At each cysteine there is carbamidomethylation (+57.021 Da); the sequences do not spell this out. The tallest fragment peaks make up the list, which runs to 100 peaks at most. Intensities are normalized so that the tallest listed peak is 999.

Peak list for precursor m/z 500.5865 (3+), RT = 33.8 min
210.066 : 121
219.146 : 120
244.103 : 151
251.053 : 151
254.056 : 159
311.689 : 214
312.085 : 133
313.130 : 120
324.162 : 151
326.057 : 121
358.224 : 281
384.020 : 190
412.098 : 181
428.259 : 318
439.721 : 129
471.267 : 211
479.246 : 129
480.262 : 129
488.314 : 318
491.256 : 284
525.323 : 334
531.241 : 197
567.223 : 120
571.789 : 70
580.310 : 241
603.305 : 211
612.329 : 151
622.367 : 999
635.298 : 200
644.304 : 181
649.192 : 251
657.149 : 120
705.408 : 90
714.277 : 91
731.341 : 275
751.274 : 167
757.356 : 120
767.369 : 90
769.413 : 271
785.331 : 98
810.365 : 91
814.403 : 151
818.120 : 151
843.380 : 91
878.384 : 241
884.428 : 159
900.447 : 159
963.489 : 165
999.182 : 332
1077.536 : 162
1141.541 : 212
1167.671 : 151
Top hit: IVQQM(+15.99)DM(+15.99)PPPGVR (very high)
Modifications: oxidation on M5 and oxidation on M7
Error: +7.0 ppm
Explained intensity: 35%
Backbone bonds with an ion: 6 of 12
Source protein: DEAD-box ATP-dependent RNA helicase 52 (RH52, Q9M2F9)
Neutral mass: 1498.738 Da
Order not shown by the fragments: I1-V2, Q3-M5, P10-R13
Ions assigned: y6++ = 311.689, y4 = 428.259, y5 = 525.323, y6 = 622.367, y11-H2O++ = 635.298, y11++ = 644.304, y7-CH4SO = 705.408, b6 = 731.341, y7 = 769.413, b7 = 878.384, y8 = 884.428, y10-H2O = 1141.541

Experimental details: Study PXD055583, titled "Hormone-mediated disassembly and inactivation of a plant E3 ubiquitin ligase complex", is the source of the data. Sample source (organism): Arabidopsis thaliana. Digested with trypsin. The mass spectrometer used for acquisition was TripleTOF 5600.